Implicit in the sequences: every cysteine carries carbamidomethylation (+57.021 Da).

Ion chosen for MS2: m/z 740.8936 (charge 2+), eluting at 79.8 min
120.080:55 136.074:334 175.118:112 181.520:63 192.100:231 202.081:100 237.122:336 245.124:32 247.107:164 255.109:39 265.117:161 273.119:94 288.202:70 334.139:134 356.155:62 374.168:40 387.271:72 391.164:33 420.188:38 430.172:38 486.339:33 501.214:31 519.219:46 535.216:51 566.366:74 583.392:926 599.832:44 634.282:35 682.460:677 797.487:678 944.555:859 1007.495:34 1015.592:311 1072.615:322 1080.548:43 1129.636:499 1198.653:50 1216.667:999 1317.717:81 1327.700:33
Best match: YTSGGAFDVPVVIR - 0.99
Mods: none; Monoisotopic mass: 1479.7722 Da; Explained intensity: 90%; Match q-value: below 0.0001; Protein match: Pyruvate dehydrogenase complex subunit PD-HE1Beta (PDHE1B, S8EYR0); Location: 240-253; Species: Toxoplasma gondii; Neutral mass: 1479.773 Da
Peak identities:
120.080 55 Imm-F
136.074 334 Imm-Y
175.118 112 y1
181.520 63 ?
192.100 231 ?
202.081 100 internal SGG
237.122 336 a2
245.124 32 ?
247.107 164 b2-H2O
255.109 39 ?
265.117 161 b2
273.119 94 internal SGGA
288.202 70 y2
334.139 134 b3-H2O
356.155 62 ?
374.168 40 ?
387.271 72 y3
391.164 33 b4-H2O
420.188 38 ?
430.172 38 ?
486.339 33 y4
501.214 31 ?
519.219 46 b6-H2O
535.216 51 ?
566.366 74 y5-NH3
583.392 926 y5
599.832 44 y12-H2O^2
634.282 35 ?
682.460 677 y6
797.487 678 y7
944.555 859 y8
1007.495 34 ?
1015.592 311 y9
1072.615 322 y10
1080.548 43 ?
1129.636 499 y11
1198.653 50 y12-H2O
1216.667 999 y12
1317.717 81 y13
1327.700 33 ?

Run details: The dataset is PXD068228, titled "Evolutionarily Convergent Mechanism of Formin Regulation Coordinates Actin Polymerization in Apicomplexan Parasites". The material is from Toxoplasma gondii ME49. Conditions of this sample: strain: ME49; extract: in-gel tryptic digest. Protease used: trypsin. The mass spectrometer was Orbitrap Eclipse.